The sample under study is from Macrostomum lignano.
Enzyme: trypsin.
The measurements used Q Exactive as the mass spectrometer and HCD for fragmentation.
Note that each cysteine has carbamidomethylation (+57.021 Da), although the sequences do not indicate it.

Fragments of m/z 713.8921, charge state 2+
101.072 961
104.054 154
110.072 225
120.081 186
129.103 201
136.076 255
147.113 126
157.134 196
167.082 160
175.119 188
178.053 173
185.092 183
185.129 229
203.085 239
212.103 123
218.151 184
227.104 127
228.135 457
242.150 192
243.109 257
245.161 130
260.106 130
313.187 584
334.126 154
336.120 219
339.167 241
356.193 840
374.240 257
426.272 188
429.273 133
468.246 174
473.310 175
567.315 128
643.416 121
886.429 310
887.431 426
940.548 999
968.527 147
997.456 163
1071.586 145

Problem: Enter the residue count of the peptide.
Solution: Peptide length = 14 residues.

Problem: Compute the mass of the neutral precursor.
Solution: 1425.770 Da = 2 × (m/z − 1.00728).

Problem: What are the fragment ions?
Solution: Imm-Q at 101.072, Imm-M at 104.054, y1-H2O at 129.103, y1 at 147.113, y2 at 218.151, b2 at 228.135, internal AGL at 242.150, b3-NH3 at 339.167, b3 at 356.193, y4 at 374.240, internal PEAGL at 468.246, y5 at 473.310, internal PEAGLV at 567.315, y7 at 643.416, y10 at 940.548, y11 at 1071.586

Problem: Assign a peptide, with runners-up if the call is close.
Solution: LNQMPEAGLVGVAK (confidence 0.99)

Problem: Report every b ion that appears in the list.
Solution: b2 and b3.